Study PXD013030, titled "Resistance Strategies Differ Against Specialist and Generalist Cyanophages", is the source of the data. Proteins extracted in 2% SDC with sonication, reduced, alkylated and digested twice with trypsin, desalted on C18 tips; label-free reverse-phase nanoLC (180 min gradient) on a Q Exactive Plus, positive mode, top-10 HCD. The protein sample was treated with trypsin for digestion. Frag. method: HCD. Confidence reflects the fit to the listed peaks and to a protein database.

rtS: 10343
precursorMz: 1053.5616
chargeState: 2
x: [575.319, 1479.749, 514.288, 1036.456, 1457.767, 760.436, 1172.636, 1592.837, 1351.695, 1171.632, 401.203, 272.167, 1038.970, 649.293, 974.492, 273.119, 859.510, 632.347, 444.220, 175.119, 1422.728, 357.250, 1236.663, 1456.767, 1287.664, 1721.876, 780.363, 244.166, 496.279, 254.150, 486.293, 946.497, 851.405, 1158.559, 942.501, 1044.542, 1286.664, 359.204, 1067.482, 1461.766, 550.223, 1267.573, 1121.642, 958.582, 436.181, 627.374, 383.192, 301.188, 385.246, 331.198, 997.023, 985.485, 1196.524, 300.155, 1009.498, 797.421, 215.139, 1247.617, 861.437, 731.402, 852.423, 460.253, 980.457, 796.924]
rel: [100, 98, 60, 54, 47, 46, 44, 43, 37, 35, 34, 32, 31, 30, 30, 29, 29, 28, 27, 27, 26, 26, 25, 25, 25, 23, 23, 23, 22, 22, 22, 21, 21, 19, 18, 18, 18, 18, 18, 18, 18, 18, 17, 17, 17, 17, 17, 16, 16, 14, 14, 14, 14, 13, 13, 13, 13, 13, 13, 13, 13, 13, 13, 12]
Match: ITGLELGADDYVVK(cam)PFSPK
Certainty: 0.75
Next best: anything else (prob. 0.25)
Observed mass: 2105.109 Da
Identified fragments: y2 +PK 244.166, y3 +S 331.198, y5 +PF 575.319, y6 +K(cam) 760.436, y7 +V 859.510, y8 +V 958.582, y9 +Y 1121.642, y10 +D 1236.663, y11 +D 1351.695, y12 +A 1422.728, y13 +G 1479.749, y14 +L 1592.837, y14^2+ 796.924, y15 +E 1721.876, y15^2+ 861.437, y17^2+ +GL 946.497, y18^2+ +T 997.023, b2 +IT 215.139, b4 +GL 385.246, b5 +E 514.288, b6 +L 627.374, b10 985.485, b12 +YV 1247.617, y4-H2O 460.253, b3-H2O 254.150, b5-H2O 496.279, a4 357.250, a5 486.293, int. GLE 300.155, int. TGLE 401.203, y14^2+ iso1 797.421